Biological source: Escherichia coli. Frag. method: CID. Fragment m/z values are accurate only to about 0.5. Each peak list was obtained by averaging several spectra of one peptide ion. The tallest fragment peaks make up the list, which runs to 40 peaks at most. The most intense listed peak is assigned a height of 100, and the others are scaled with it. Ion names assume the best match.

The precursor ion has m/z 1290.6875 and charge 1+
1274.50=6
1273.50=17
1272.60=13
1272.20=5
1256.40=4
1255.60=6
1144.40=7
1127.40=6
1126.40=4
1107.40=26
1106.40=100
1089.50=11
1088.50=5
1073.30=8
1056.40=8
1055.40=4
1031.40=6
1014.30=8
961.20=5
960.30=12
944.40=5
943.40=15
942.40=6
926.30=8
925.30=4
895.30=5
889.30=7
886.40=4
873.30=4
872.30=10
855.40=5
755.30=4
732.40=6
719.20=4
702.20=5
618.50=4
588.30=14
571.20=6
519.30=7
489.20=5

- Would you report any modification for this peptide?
  No, there is none to report.

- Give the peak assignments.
  1106.40 [y10], 960.30 [b9], 1073.30 [b10 +L], 1055.40 [b10-H2O], 1126.40 [b11-H2O], 1272.60 [p-H2O], 1273.50 [p-NH3], 961.20 [b9 13C], 1107.40 [y10 13C]

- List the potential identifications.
  AIPNYNVMGLAK - confident, 99%

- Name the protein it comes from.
  Enoyl-[acyl-carrier-protein] reductase [NADH] FabI (fabI, P0AEK4), residues 152 to 163.

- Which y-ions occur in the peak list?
  y10.

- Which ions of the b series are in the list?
  b9 and b10.

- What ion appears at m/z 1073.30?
  Ion: b10. m/z: 1073.30. Corresponds to the first 10 residues (AIPNYNVMGL), charge 1+.